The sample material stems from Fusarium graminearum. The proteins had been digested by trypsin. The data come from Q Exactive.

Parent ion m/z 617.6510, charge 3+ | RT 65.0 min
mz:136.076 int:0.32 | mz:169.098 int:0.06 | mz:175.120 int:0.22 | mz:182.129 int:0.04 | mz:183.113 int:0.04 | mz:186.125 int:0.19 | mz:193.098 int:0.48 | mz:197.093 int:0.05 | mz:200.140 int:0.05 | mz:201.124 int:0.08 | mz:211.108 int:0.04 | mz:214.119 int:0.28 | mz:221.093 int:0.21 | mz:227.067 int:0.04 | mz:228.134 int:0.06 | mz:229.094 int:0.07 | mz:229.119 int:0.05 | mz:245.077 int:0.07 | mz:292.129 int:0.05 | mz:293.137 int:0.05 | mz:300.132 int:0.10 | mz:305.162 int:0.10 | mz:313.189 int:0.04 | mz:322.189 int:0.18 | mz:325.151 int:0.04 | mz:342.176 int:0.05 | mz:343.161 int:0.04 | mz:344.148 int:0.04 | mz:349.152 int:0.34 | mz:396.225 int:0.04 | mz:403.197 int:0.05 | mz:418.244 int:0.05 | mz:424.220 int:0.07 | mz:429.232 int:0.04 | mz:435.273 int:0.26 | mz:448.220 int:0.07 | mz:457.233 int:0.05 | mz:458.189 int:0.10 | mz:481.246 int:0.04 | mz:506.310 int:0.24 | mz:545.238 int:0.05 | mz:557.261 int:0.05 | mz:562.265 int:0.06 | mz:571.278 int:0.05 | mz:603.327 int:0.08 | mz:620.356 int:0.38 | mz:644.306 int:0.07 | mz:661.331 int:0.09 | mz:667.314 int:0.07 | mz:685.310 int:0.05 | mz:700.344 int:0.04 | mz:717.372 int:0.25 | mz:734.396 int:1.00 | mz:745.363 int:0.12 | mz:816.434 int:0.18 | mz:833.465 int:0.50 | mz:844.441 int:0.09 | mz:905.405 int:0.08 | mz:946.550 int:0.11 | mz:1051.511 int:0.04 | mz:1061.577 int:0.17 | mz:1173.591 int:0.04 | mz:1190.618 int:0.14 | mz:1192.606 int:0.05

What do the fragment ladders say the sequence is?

For precursor m/z 617.6510 and charge 3+: neutral mass 1849.931 Da.

y-ion series, C-terminus onward, starting at 19.018 (water plus a proton):
y1 175.120: +156.102 = R
y2 322.189: +147.069 = F
y3 435.273: +113.084 = L/I
y4 506.310: +71.037 = A
y5 620.356: +114.046 = N
y6 734.396: +114.040 = N
y7 833.465: +99.069 = V
y8 946.550: +113.085 = L/I
y9 1061.577: +115.027 = D
y10 1190.618: +129.041 = E
Final y -> MH+: 660.32 = residues not identified by this step

b series, reading in from the N-terminus, initial value a proton (1.007):
b2 221.093: +220.086 = a mass that would fit G + Y
b3 349.152: +128.059 = Q
b4 448.220: +99.068 = V
b5 562.265: +114.045 = N
b6 661.331: +99.066 = V
b8 905.405: +244.074 = a mass that would fit D + E, or M(+15.99) + P

The steps fix [220.086]QVNVEDLVNNALFR, where a mass stands for residues that they leave open. Mass does not tell L from I, so L stands for either.

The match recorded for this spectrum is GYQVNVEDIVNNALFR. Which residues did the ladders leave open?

220.086 = GY (calculated 220.085)
Whole peptide: calculated 1849.932 Da, measured 1849.931.

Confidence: 99%
Assignments: 175.120 y1 +R; 322.189 y2 +F; 435.273 y3 +L; 506.310 y4 +A; 620.356 y5 +N; 734.396 y6 +N; 833.465 y7 +V; 946.550 y8 +I; 1061.577 y9 +D; 1190.618 y10 +E; 221.093 b2 +GY; 349.152 b3 +Q; 448.220 b4 +V; 562.265 b5 +N; 661.331 b6 +V; 905.405 b8 +ED; 305.162 y2-NH3; 418.244 y3-NH3; 603.327 y5-NH3; 717.372 y6-NH3; 816.434 y7-NH3; 1173.591 y10-NH3; 545.238 b5-NH3; 644.306 b6-NH3; 193.098 a2; 186.125 VN-CO internal; 200.140 QV-CO internal; 201.124 VE-CO internal; 211.108 VE-H2O internal; 214.119 VN internal; 227.067 ED-H2O internal; 228.134 QV internal; 229.094 NN internal; 229.119 VE internal; 245.077 ED internal; 292.129 YQ internal; 300.132 NNA internal; 313.189 VNV internal; 325.151 NVE-H2O internal; 342.176 QVN internal; 343.161 NVE internal; 344.148 VED internal; 457.233 VEDI internal; 458.189 NVED internal; 136.076 immonium Y